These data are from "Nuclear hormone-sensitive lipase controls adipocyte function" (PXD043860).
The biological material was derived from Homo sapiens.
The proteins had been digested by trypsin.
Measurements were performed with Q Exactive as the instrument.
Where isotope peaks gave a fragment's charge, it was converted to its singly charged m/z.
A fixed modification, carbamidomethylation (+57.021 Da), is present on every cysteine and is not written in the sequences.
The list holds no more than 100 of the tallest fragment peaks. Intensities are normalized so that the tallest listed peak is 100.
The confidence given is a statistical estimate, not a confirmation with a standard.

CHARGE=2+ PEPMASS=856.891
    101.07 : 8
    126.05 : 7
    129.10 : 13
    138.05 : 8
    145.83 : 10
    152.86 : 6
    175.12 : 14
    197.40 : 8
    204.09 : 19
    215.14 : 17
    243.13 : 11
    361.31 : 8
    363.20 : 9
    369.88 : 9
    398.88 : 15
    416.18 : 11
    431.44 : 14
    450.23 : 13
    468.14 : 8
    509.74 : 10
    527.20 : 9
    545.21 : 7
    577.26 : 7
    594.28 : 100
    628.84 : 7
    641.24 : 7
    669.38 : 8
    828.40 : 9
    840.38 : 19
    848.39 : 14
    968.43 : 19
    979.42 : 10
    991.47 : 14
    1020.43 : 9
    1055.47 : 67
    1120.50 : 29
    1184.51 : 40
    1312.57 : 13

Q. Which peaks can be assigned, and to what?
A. 175.12 y1 +R, 363.20 y3 +ST, 450.23 y4 +S, 594.28 y6 +GS, 840.38 y8 +M[Oxidation]V, 968.43 y9 +Q, 1055.47 y10 +S, 1184.51 y11 +E, 1312.57 y12 +Q, 243.13 b2 +IE, 1020.43 b9, 577.26 y6-17, 991.47 y10-64, 215.14 a2, 848.39 p-17^2+, 416.18 internal EGTQ, 101.07 imm Q

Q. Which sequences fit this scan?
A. IEGTQESQM[Oxidation]VGSSSTR (confidence 0.99)